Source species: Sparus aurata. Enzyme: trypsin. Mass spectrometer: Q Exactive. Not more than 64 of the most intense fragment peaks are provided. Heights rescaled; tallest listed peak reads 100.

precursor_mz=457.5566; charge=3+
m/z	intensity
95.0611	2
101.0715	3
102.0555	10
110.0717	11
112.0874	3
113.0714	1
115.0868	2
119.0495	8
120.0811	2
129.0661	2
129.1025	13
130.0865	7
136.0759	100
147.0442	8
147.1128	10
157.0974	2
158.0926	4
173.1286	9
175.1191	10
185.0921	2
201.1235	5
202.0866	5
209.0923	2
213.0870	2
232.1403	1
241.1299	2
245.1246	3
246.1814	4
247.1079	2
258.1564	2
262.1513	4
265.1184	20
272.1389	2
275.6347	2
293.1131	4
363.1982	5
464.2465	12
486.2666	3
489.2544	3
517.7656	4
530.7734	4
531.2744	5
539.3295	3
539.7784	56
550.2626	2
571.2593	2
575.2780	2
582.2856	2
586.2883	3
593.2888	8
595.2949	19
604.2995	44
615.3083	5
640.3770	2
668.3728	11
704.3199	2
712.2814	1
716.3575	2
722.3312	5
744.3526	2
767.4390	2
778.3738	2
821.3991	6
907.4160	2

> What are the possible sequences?
  YETRVEETTSR (very strong, 99%)

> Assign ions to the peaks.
{"175.12": "y(1)", "262.15": "y(2)", "363.20": "y(3)", "464.25": "y(4)", "593.29": "y(5)", "722.33": "y(6)", "821.40": "y(7)", "489.25": "y(8)^2", "539.78": "y(9)^2", "604.30": "y(10)^2", "293.11": "b(2)", "550.26": "b(4)", "275.63": "b(4)^2", "778.37": "b(6)", "907.42": "b(7)", "158.09": "y(1)-NH3", "245.12": "y(2)-NH3", "575.28": "y(5)-H2O", "704.32": "y(6)-H2O", "530.77": "y(9)-H2O^2", "595.29": "y(10)-H2O^2", "265.12": "a(2)", "258.16": "internal TR", "486.27": "internal ETRV", "102.06": "E immonium", "112.09": "R-NH3 immonium", "136.08": "Y immonium"}

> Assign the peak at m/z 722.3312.
That peak, m/z 722.3312, is y(6): the last 6 residues (EETTSR), charge 1+.

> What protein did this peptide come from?
Complement component C9 (c9, A0A671XHX8), residues 206 to 216.

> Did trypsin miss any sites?
1 skipped, after R4.

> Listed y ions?
y1, y2, y3, y4, y5, y6, y7, y8, y9 and y10.